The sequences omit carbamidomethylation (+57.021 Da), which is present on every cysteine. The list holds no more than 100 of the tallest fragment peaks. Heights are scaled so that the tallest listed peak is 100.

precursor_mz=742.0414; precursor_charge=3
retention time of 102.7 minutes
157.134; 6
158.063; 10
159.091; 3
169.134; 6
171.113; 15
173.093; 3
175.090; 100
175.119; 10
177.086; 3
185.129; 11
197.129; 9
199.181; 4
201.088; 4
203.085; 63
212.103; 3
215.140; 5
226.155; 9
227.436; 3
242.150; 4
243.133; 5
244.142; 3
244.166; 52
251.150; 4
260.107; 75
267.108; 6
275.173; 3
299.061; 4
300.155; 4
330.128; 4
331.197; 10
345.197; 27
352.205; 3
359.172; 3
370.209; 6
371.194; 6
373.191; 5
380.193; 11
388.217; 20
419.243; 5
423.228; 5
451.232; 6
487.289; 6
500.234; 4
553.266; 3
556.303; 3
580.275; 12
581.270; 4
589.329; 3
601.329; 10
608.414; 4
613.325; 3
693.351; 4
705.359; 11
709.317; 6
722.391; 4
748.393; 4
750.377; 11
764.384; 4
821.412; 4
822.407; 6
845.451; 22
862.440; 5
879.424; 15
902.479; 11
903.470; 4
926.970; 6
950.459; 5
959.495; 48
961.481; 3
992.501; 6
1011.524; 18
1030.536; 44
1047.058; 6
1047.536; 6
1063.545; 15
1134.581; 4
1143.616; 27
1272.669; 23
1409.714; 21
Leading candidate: MAGLEAEIHELAGGPFNVGSPK 0.99
Modifications: none; Chemical formula: C98H154N26O31S; Theoretical neutral mass: 2223.0994 Da; Error: +1.3 ppm; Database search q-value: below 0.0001; Species: Paracoccus denitrificans; Neutral mass: 2223.102 Da
Labelled peaks:
- internal LA-CO, 157.13
- internal GL, 171.11
- internal EA-CO, 173.09
- a_2, 175.09
- internal LA, 185.13
- internal EA, 201.09
- b_2, 203.09
- internal GGP, 212.10
- internal LE-CO, 215.14
- y_2-H2O, 226.16
- internal AGL, 242.15
- internal LE, 243.13
- y_2, 244.17
- internal IH, 251.15
- b_3, 260.11
- internal HE, 267.11
- internal GLE, 300.16
- internal EAE, 330.13
- y_3, 331.20
- a_4, 345.20
- internal PFN, 359.17
- y_4-H2O, 370.21
- y_4-NH3, 371.19
- b_4, 373.19
- internal EIH, 380.19
- y_4, 388.22
- y_8²⁺, 423.23
- internal AEIH, 451.23
- y_5, 487.29
- y_6, 601.33
- y_14²⁺, 705.36
- y_7, 748.39
- y_8, 845.45
- y_9, 902.48
- y_10, 959.50
- y_20²⁺, 1011.52
- y_11, 1030.54
- y_21²⁺, 1047.06
- y_12, 1143.62
- y_13, 1272.67
- y_14, 1409.71

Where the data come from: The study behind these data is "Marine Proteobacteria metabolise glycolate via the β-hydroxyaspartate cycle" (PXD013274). The sample was taken from Paracoccus denitrificans PD1222. Conditions of this sample: strain: PD1222; material: cells; time: mid-exponential phase; extract: SDS lysate, tryptic peptides (SP3). Digestion was done with trypsin. The instrument used was Q Exactive.